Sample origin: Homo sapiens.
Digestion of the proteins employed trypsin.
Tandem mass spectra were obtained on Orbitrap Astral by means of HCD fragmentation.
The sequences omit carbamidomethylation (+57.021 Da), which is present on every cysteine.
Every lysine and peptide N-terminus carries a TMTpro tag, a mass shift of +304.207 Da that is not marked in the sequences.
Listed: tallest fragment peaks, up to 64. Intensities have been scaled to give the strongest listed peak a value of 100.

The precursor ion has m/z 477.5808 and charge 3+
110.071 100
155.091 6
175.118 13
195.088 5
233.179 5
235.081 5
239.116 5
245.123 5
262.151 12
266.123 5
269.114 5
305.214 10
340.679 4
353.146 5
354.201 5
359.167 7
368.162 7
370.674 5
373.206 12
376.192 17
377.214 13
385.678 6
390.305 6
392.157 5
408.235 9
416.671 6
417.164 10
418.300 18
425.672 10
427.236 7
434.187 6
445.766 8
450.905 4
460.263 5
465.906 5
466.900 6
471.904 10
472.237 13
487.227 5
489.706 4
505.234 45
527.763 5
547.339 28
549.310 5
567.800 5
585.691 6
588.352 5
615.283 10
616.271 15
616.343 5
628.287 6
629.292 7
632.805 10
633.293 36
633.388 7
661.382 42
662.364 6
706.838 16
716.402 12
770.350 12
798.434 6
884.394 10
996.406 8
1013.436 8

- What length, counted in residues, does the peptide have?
  A total of 9 residues.

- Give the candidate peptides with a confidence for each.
  LENHQENSR
Certainty: 99%

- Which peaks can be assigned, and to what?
  y1 = 175.118 | y2 = 262.151 | y3 = 376.192 | y4 = 505.234 | y5 = 633.293 | y6 = 770.350 | y6++ = 385.678 | y7 = 884.394 | y8 = 1013.436 | b1 = 418.300 | b2 = 547.339 | b3 = 661.382 | b4 = 798.434 | y2-NH3 = 245.123 | y3-NH3 = 359.167 | y4-H2O = 487.227 | y5-H2O = 615.283 | y5-NH3 = 616.271 | y7-NH3++ = 434.187 | y8-NH3 = 996.406 | a1 = 390.305 | a3 = 633.388 | prec-NH3+++ = 471.904 | int HQ = 266.123 | immonium H = 110.071 | tag ion = 305.214 | prec-NH3+++ M+1 = 472.237

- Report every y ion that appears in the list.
  y1, y2, y3, y4, y5, y6, y7 and y8.

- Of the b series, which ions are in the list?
  b1, b2, b3 and b4.

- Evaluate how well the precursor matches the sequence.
  The error is -2.0 ppm relative to the theoretical m/z of 477.5818.